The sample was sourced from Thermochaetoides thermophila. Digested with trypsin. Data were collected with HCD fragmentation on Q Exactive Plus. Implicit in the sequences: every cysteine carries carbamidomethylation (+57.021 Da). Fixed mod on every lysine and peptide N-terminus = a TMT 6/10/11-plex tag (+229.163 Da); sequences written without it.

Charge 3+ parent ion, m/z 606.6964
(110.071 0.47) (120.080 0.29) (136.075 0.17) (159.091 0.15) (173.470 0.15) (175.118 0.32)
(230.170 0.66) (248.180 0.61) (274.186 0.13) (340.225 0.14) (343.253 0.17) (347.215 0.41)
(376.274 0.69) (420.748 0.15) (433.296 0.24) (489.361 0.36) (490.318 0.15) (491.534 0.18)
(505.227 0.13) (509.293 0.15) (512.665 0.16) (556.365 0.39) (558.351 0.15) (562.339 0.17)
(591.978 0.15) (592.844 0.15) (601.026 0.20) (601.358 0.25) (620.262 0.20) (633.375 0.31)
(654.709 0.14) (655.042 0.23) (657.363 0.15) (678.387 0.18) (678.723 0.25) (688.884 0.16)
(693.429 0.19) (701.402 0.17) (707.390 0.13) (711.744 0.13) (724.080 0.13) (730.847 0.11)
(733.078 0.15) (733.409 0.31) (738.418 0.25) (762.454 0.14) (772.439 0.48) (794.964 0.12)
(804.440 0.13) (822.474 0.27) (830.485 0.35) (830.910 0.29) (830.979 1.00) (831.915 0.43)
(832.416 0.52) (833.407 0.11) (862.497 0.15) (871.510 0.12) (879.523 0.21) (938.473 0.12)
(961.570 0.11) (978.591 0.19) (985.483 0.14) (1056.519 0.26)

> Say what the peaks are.
175.12 [y(1)] | 340.23 [y(3)^2] | 879.52 [y(5)] | 978.59 [y(6)] | 688.88 [y(9)^2] | 738.42 [y(10)^2] | 343.25 [b(1)] | 556.37 [b(3)] | 693.43 [b(4)] | 347.22 [b(4)^2] | 420.75 [b(5)^2] | 862.50 [y(5)-NH3] | 961.57 [y(6)-NH3] | 601.03 [p-NH3^3] | 110.07 [imm(H)] | 120.08 [imm(F)] | 230.17 [tag ion] | 601.36 [p-NH3^3 13C]

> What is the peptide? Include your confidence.
1. LVNHFVAEFKR: very high

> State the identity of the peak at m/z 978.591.
m/z 978.591 is due to y(6), that is, the last 6 residues (VAEFKR), charge 1+.